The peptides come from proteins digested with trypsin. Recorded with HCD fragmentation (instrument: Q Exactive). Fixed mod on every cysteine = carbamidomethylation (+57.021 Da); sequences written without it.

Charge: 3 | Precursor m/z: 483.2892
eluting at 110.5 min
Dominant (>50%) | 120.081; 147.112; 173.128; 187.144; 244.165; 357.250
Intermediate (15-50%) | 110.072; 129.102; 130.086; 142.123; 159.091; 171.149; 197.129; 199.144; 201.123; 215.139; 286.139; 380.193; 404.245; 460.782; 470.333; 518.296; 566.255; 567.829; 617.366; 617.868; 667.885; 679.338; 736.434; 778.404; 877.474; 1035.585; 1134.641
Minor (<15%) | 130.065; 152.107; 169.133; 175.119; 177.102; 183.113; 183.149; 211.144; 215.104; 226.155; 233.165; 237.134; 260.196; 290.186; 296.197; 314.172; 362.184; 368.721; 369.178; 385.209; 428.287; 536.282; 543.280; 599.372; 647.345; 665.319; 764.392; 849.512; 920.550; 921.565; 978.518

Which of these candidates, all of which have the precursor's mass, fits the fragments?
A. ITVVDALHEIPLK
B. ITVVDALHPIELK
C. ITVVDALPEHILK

A fits best. Matches among the b and y ions: 18 for A, 15 for B and 15 for C.

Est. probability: 99%
Peaks accounted for: {"147.112": "y1", "260.196": "y2", "357.250": "y3", "470.333": "y4", "599.372": "y5", "736.434": "y6", "368.721": "y6++", "849.512": "y7", "920.550": "y8", "460.782": "y8++", "1035.585": "y9", "518.296": "y9++", "1134.641": "y10", "567.829": "y10++", "617.366": "y11++", "667.885": "y12++", "215.139": "b2", "978.518": "b9", "129.102": "y1-H2O", "130.086": "y1-NH3", "197.129": "b2-H2O", "296.197": "b3-H2O", "187.144": "a2", "171.149": "internal-VV-CO", "173.128": "internal-TV-CO", "183.113": "internal-TV-H2O", "183.149": "internal-IP-CO", "199.144": "internal-VV", "201.123": "internal-TV", "211.144": "internal-IP", "215.104": "internal-VD", "286.139": "internal-VDA", "314.172": "internal-VVD", "362.184": "internal-LHE-H2O", "380.193": "internal-LHE", "385.209": "internal-VVDA", "110.072": "imm. H", "617.868": "y11++ M+1"}